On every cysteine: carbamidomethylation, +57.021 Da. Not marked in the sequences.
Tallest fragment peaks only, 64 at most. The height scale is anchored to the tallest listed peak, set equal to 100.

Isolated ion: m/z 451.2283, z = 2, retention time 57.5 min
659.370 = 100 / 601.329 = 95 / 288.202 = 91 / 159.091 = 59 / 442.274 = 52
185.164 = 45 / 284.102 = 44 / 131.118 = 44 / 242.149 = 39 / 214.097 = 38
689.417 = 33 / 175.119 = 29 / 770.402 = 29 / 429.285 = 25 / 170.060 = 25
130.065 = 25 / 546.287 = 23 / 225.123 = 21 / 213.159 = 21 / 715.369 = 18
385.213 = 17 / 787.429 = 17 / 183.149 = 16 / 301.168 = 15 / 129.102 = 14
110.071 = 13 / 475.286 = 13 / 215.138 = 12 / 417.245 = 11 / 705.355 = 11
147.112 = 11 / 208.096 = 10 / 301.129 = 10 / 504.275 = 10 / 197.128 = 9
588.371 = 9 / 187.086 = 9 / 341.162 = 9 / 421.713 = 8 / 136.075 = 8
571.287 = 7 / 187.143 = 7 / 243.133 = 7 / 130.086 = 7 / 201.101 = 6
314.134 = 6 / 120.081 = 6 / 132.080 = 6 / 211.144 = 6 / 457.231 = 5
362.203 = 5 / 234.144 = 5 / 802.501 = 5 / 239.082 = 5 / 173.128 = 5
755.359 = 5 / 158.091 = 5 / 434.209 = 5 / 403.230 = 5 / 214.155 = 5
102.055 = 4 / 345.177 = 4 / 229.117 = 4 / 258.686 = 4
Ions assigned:
* 175.119 = y_1
* 288.202 = y_2
* 403.230 = y_3
* 504.275 = y_4
* 601.329 = y_5
* 301.168 = y_5++
* 715.369 = y_6
* 301.129 = b_2
* 158.091 = y_1-NH3
* 284.102 = b_2-NH3
* 314.134 = internal PTD
* 159.091 = imm W
Top hit: WNPTDLR
Match confidence: 99%
Other possibilities: none
Mods: none | Matched intensity: 32% | Bond coverage: 6 of 6 | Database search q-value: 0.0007 | Protein: NB-ARC domain-containing protein (Mp_4g21990, A0AAF6BCH0) | Residues: 393-399 | Taxon: Marchantia polymorpha | Precursor neutral mass: 900.442 Da | Residues the ladder does not order: none
Likely co-fragmented peptide: VLTLLQSK (2+), giving y_1 147.112, b_2 213.159, y_2 234.144, y_3 362.203, y_4 475.286, y_5 588.371, y_6 689.417, y_7 802.501

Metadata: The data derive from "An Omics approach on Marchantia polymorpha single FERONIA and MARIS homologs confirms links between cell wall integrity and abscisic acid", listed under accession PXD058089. The sample originates from Marchantia polymorpha. Recorded for this sample: run type: fraction series; material: thallus with rhizoids; pooled conditions: Tak-1, Tak-2, Mpfer-1, Mpmri-1; extract: strong cation exchange fractionation; fraction: SCX fraction 8. The digestion used trypsin. Data were collected with HCD fragmentation on Q Exactive Plus.